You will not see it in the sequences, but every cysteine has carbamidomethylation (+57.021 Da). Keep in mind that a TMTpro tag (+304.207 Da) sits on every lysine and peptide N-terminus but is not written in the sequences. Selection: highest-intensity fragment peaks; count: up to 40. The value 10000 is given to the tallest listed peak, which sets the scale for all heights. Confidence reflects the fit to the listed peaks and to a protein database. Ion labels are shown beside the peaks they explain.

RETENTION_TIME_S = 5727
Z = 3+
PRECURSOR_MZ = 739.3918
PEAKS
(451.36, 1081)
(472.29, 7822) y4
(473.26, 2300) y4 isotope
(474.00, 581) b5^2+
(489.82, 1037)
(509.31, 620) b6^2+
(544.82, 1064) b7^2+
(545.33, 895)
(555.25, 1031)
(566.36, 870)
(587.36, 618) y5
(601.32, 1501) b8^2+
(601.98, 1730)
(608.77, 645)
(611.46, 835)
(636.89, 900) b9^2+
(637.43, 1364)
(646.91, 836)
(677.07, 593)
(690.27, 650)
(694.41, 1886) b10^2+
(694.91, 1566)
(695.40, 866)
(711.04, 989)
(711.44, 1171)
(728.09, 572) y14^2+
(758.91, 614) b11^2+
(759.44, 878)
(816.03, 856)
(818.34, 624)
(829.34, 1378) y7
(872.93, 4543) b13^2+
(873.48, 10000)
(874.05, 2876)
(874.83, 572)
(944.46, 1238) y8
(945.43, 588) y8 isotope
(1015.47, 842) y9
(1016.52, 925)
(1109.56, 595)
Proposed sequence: RDWLAAALADELDPAER
Confidence: confident
Formula: C91[13C]7H155N25[15N]2O31 | Calculated mass: 2215.1558 Da | Error: -1.0 ppm | Intensity explained: 45% | Bond coverage: 10 of 16 | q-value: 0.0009 | Protein match: Transcriptional regulator, MarR family (KY5_0342c, A0A291Q0U7) | Neutral mass: 2215.154 Da | Residues the ladder does not order: R1-W3, L4-A5, P14-R17

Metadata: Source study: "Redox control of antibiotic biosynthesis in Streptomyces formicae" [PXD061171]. Sample source (organism): Streptomyces formicae. Recorded for this sample: material: whole-cell biomass; medium: SFM agar; time: 5 days growth. The sample was digested using trypsin. Mass spectrometer Orbitrap Eclipse, fragmentation CID. Fragments were measured at unit resolution, so match them within 0.5 m/z.